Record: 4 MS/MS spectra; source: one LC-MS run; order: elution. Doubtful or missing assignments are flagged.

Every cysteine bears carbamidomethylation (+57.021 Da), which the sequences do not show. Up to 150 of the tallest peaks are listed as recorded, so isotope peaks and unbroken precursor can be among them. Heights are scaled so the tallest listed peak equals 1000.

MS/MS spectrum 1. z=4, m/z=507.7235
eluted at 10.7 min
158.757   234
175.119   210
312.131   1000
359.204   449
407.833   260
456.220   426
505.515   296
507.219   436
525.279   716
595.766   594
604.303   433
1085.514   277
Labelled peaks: 175.119 y1 +R, 359.204 y3 +PS, 312.131 y5²⁺ +PS[Phospho], 595.766 b13²⁺, 525.279 y5-H3PO4, 1085.514 y12-H3PO4
Peptide: QSLGHGQHGSGSGQSPS[Phospho]PSR, probability 90%
Formula: C77H123N30O33P; Calculated mass: 2026.8606 Da; Neutral mass: 2026.865 Da

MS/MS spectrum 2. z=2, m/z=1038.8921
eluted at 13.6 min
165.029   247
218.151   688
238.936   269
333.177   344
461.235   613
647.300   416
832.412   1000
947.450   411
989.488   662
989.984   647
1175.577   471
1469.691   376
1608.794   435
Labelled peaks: 218.151 y2 +AK, 333.177 y3 +D, 461.235 y5 +GA, 647.300 y7 +AD, 832.412 y9 +GK, 947.450 y10 +D, 1175.577 y12 +EV
Peptide: GTGDCS[Phospho]DEEVDGKADGADAK, probability 65% or GT[Phospho]GDCSDEEVDGKADGADAK, probability 25%
Neutral mass: 2075.770 Da

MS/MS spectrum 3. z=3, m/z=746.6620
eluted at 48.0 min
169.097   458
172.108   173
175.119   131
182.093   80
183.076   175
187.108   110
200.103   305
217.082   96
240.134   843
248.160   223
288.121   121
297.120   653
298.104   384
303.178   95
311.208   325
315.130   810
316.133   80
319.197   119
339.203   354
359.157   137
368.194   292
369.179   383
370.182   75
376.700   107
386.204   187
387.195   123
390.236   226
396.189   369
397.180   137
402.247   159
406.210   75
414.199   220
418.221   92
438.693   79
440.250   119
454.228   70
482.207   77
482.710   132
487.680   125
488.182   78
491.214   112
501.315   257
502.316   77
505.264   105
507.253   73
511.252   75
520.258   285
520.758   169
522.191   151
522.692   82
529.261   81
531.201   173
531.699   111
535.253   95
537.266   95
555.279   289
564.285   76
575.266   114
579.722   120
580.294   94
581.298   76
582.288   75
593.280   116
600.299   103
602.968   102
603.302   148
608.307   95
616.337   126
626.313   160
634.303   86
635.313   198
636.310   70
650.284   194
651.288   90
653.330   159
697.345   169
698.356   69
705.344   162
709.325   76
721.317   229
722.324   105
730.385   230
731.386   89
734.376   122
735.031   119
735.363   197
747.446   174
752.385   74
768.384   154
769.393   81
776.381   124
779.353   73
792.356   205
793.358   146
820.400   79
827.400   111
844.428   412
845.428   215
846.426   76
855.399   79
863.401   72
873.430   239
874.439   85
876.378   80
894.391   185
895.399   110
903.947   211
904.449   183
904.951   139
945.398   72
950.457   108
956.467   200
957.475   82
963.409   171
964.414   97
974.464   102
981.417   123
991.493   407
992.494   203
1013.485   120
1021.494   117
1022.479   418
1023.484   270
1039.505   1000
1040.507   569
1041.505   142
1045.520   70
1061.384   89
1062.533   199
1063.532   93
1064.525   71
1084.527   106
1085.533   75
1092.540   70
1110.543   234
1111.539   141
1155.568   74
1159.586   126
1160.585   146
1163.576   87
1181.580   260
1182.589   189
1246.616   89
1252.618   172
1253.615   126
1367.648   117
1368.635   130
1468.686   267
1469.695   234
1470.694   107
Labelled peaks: 175.119 y1 +R, 303.178 y2 +Q, 402.247 y3 +V, 501.315 y4 +V, 616.337 y5 +D, 730.385 y6 +N, 844.428 y7 +N, 991.493 y8 +F, 1062.533 y9 +A, 1159.586 y10 +P, 580.294 y10²⁺, 1246.616 y11 +S, 387.195 b3 +ETR, 827.400 y7-NH3, 414.199 y7-NH3²⁺, 974.464 y8-NH3, 593.280 b5-H3PO4, 779.353 b6-H3PO4, 894.391 b7-H3PO4, 487.680 b7-H2O²⁺, 981.417 b8-H3PO4, 1061.384 b8-H2O, 491.214 b8-H3PO4²⁺, 531.201 b8-H2O²⁺, 579.722 b9-H2O²⁺, 488.182 b7-H2O²⁺+i, 502.316 y4+i, 531.699 b8-H2O²⁺+i, 731.386 y6+i, 845.428 y7+i, 846.426 y7+2i, 895.399 b7-H3PO4+i, 992.494 y8+i, 1063.532 y9+i, 1160.585 y10+i
Peptide: ETRHS[Phospho]WDSPAFNNDVVQR, probability 65% or ET[Phospho]RHSWDSPAFNNDVVQR, probability 25% or ETRHSWDS[Phospho]PAFNNDVVQR, probability 5%
Neutral mass: 2236.964 Da

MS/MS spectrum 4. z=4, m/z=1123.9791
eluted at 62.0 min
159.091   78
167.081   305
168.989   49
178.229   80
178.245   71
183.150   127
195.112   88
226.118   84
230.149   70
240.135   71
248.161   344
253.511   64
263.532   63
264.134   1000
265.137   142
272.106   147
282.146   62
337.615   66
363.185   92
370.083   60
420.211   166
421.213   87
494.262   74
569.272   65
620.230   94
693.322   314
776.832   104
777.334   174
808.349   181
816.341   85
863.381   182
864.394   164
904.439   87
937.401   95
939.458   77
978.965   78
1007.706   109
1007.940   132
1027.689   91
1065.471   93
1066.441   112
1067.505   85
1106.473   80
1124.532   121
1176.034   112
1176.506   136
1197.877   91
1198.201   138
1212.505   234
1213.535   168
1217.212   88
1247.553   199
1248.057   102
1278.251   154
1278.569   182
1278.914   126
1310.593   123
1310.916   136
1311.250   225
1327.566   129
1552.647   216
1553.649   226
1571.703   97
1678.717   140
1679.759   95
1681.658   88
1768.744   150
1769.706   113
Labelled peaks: 248.161 y2 +TK, 363.185 y3 +D, 420.211 y4 +G, 693.322 y6 +SW, 808.349 y7 +D, 937.401 y8 +E, 1065.471 y9 +Q, 1212.505 y10 +F, 1327.566 y11 +D, 1552.647 y13 +PQ, 776.832 y13²⁺, 1768.744 y15 +SE, 1176.034 y20²⁺, 1310.593 y35³⁺, 370.083 b3 +MAS[Phospho], 230.149 y2-H2O, 272.106 b3-H3PO4, 939.458 b19-H3PO4²⁺, 264.134 int PPS-H2O, 282.146 int PPS, 159.091 imm. W, 265.137 int PPS-H2O+i, 421.213 y4+i, 777.334 y13²⁺+i, 1553.649 y13+i
Peptide: MAS[Phospho]PPPSGPPSAAHTPFHQS[Phospho]PVEEKSEPQDFQEDSWGDTK, probability 50% or MAS[Phospho]PPPSGPPSAAHT[Phospho]PFHQSPVEEKSEPQDFQEDSWGDTK, probability 20% or MAS[Phospho]PPPSGPPS[Phospho]AAHTPFHQSPVEEKSEPQDFQEDSWGDTK, probability 5% or MAS[Phospho]PPPS[Phospho]GPPSAAHTPFHQSPVEEKSEPQDFQEDSWGDTK, probability 5%
Neutral mass: 4491.887 Da

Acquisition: The sample is from Mus musculus. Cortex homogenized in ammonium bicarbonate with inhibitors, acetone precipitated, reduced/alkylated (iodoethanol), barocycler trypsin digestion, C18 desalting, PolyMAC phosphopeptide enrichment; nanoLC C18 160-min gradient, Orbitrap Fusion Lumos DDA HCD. Sample conditions: strain: C57; material: sensorimotor cortex homogenate; treatment: alpha-synuclein preformed fibrils; time: 3 months post-injection; extract: phosphopeptide enrichment (PolyMAC). Proteins were proteolysed with trypsin. The measurements used Orbitrap Fusion Lumos as the mass spectrometer and HCD for fragmentation.